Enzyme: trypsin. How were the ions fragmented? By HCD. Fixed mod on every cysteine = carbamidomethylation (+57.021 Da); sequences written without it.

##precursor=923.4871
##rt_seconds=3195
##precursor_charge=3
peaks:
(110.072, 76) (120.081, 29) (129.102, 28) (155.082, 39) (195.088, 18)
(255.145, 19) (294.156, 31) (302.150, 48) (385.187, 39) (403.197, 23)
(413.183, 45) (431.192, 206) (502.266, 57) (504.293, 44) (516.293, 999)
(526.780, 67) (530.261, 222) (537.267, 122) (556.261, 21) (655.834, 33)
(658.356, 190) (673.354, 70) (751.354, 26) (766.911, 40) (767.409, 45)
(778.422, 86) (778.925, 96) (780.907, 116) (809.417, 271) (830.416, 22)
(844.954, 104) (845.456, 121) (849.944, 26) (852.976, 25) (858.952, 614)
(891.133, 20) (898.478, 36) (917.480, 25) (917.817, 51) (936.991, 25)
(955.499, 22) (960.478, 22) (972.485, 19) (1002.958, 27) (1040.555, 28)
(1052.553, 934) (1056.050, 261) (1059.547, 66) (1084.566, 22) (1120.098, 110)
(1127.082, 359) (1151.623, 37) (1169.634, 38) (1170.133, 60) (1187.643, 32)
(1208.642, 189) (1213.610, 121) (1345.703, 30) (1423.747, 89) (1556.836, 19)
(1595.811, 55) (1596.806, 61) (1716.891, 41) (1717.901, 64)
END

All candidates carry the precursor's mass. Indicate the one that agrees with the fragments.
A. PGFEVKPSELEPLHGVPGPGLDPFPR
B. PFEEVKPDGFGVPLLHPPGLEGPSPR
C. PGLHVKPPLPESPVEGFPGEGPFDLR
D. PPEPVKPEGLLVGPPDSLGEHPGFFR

A; PGFEVKPSELEPLHGVPGPGLDPFPR. Totals of matched b and y ions: 27 for A, 0 for B, 2 for C and 1 for D.

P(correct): 99%
Ions assigned:
| m/z | ion |
|---|---|
| 110.072 | immonium H |
| 120.081 | immonium F |
| 155.082 | b2 |
| 195.088 | int(HG) |
| 255.145 | y2-NH3 |
| 294.156 | int(HGV) |
| 302.150 | b3 |
| 403.197 | a4 |
| 413.183 | b4-H2O |
| 431.192 | b4 |
| 502.266 | a5 |
| 504.293 | int(PLHGV) |
| 516.293 | y4 |
| 526.780 | y10++ |
| 530.261 | b5 |
| 537.267 | int(PGPGLD) |
| 556.261 | int(PSELE) |
| 655.834 | b12++ |
| 658.356 | b6 |
| 673.354 | y13++ |
| 778.422 | y15++ |
| 778.925 | y15++ isotope |
| 780.907 | b14++ |
| 809.417 | b15++ |
| 849.944 | b16-H2O++ |
| 858.952 | b16++ |
| 891.133 | y25+++ |
| 898.478 | y8 |
| 917.480 | precursor-H2O+++ |
| 917.817 | precursor-NH3+++ |
| 955.499 | y9 |
| 1052.553 | y10 |
| 1056.050 | y20++ |
| 1084.566 | b10 |
| 1120.098 | y21++ |
| 1127.082 | b22++ |
| 1151.623 | y11 |
| 1169.634 | y22++ |
| 1170.133 | y22++ isotope |
| 1208.642 | y12 |
| 1213.610 | b11 |
| 1345.703 | y13 |
| 1423.747 | b13 |
| 1716.891 | b16 |
| 1717.901 | b16 isotope |